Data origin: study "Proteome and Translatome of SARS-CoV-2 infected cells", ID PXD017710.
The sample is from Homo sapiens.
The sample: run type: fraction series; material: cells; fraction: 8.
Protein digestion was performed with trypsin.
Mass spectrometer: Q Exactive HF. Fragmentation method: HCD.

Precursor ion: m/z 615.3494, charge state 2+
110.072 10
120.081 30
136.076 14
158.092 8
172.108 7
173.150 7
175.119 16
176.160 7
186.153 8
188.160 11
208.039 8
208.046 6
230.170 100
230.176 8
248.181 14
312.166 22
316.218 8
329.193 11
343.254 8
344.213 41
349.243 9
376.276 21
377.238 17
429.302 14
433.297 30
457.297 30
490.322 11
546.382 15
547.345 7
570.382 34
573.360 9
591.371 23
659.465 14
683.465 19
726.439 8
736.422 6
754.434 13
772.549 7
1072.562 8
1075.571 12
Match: [+229.1629]-FLTYFPGR
Certainty: secure
Modified residues: a TMT 6/10/11-plex tag on the N-terminus; Molecular formula: C58[13C]4H89N12[15N]O13; Calculated mass: 1228.6807 Da; Error: +2.9 ppm; Share of listed intensity explained: 46%; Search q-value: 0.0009; Order not shown by the fragments: P6-G7
What each peak is: 120.081 (Imm-F); 136.076 (Imm-Y); 158.092 (y1-NH3); 175.119 (y1); 230.170 (cleaved tag); 312.166 (y3-NH3); 329.193 (y3); 349.243 (a1); 377.238 (b1); 490.322 (b2); 573.360 (b3-H2O); 591.371 (b3); 726.439 (a4); 736.422 (b4-H2O); 754.434 (b4)